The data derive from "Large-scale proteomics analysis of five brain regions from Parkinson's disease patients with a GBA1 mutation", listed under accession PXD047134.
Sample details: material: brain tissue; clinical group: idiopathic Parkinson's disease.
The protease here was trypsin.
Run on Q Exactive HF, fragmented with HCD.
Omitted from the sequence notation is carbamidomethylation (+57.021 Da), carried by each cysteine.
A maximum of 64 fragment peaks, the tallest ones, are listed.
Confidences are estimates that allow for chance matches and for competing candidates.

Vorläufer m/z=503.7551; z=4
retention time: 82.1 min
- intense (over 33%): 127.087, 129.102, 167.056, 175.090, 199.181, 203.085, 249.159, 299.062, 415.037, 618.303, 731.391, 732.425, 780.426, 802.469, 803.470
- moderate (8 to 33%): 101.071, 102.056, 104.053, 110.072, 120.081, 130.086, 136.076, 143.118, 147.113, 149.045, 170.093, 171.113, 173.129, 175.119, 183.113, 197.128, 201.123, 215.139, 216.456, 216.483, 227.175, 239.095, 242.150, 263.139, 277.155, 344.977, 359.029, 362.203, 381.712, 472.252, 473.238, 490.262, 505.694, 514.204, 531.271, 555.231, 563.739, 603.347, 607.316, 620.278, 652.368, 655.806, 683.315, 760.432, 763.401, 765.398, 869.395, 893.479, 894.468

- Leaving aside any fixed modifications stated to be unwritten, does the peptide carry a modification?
  No.

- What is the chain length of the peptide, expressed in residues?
  It contains 17 residues.

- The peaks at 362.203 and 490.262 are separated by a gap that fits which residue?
  The gap amounts to 128.059; the matching residue is glutamine (Q) at residue mass 128.059.

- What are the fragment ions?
  y1 +K 147.113
y3 +SQ 362.203
y4 +Q 490.262
y5 +I 603.347
b8(2+) 514.204
b9(2+) +V 563.739
b10(2+) +L 620.278
b11(2+) +A 655.806
y1-18 129.102
y1-17 130.086
y4-18 472.252
y4-17 473.238
b8-17(2+) 505.694
b9-17(2+) 555.231
a1 101.071
imm E 102.056
imm H 110.072
imm Y 136.076

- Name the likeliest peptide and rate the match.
  1. QYCHTHEAVLAVIQSQK (high)

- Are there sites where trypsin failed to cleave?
  Missed cleavages: none.